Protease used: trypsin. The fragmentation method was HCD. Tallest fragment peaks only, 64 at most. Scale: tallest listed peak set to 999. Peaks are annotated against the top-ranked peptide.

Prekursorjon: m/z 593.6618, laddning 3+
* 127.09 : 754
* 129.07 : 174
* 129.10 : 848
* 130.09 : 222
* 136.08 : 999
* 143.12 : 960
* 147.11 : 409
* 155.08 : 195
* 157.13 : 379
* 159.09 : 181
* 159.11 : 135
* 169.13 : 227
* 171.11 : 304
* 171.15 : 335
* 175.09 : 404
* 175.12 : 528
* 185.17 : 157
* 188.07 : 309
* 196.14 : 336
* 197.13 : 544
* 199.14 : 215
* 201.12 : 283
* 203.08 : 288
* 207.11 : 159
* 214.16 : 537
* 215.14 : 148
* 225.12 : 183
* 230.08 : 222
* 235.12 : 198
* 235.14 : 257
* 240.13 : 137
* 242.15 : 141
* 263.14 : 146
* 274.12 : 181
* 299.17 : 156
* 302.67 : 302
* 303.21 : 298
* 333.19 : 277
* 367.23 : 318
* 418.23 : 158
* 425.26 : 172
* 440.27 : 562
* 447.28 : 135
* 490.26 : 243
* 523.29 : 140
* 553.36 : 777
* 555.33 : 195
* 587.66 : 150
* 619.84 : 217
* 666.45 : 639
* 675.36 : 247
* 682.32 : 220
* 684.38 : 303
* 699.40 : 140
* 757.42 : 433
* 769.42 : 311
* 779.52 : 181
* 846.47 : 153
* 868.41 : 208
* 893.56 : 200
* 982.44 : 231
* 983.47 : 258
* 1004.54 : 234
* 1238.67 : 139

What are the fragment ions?
  129.10 y1-H2O
  130.09 y1-NH3
  147.11 y1
  214.16 a2
  225.12 b2-NH3
  242.15 b2
  299.17 b3
  303.21 y2
  440.27 y3
  447.28 y7 2+
  523.29 b5-H2O
  553.36 y4
  555.33 y9 2+
  587.66 precursor-H2O 3+
  619.84 y10 2+
  666.45 y5
  675.36 y11-H2O 2+
  684.38 y11 2+
  769.42 y13 2+
  779.52 y6
  868.41 b8-H2O
  893.56 y7
  982.44 b9-H2O
  1238.67 y10

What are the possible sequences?
QLGIEETDNLLLHRK
Estimated confidence: very high